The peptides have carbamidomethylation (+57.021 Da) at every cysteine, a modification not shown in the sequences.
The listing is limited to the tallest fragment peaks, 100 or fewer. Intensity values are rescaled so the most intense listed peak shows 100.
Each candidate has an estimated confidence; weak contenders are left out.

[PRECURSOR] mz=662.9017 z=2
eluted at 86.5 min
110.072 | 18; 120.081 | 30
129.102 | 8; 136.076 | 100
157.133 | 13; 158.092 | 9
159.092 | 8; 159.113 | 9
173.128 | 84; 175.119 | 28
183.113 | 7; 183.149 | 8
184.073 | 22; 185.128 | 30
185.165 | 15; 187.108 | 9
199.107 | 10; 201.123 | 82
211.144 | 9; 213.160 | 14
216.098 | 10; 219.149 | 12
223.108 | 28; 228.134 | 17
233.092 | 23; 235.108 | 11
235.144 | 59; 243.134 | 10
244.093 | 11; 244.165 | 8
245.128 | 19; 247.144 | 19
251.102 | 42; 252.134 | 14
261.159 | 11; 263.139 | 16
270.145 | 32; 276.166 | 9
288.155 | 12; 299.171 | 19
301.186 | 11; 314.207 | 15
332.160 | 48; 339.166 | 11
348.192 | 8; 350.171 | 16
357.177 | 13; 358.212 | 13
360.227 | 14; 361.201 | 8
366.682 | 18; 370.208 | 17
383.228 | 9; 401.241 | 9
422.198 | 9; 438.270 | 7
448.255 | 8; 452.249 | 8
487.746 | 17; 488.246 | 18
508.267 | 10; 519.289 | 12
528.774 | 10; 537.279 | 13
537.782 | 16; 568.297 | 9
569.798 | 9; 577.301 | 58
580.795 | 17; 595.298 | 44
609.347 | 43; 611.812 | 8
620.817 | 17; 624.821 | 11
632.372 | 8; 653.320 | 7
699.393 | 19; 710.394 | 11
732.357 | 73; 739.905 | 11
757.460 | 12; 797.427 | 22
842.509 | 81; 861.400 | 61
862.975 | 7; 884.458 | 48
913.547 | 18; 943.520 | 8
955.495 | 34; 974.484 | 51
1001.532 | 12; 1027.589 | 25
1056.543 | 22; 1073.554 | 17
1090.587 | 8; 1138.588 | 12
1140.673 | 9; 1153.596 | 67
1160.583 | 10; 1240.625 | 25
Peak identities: a(2) (157.133), y(1)-17 (158.092), y(1) (175.119), b(2) (185.128), y(5) (519.289), y(6) (632.372), y(8) (842.509), y(9) (913.547), y(10) (1027.589), y(11) (1140.673)
Candidates, best first:
* IALNAPLLSLSGR (prob. 90%)
Matched intensity: 11% | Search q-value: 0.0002 | Protein match: WD40 repeat-containing protein (A0A0F7SGN0) | Position in protein: 193-205 | Taxon: Phaffia rhodozyma | Residues the ladder does not order: I1-A2, P6-L7, S9-G12
Probably co-isolated: SLLSSLFSPTASSTPHVTR, 3+, precursor 663.35. Ions: b(2) (201.123), y(2) (276.166), b(3) (314.207), b(4) (401.241), y(5) (609.347), y(6) (710.394), y(7) (797.427), y(8) (884.458), y(9) (955.495), y(10) (1056.543), y(11) (1153.596), y(12) (1240.625)

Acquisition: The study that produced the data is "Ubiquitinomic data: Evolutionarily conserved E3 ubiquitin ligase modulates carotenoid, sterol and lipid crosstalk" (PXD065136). The sample is from Phaffia rhodozyma. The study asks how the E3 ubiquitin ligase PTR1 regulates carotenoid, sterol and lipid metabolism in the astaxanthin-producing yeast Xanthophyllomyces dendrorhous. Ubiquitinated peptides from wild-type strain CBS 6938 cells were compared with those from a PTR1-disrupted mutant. Experimental condition: strain: CBS 6938; genotype: wild type; material: cells; time: 12 h culture; extract: K-ε-GG ubiquitin remnant peptide enrichment. The digesting enzyme was trypsin. The spectra come from Q Exactive HF-X, and fragmentation was by HCD.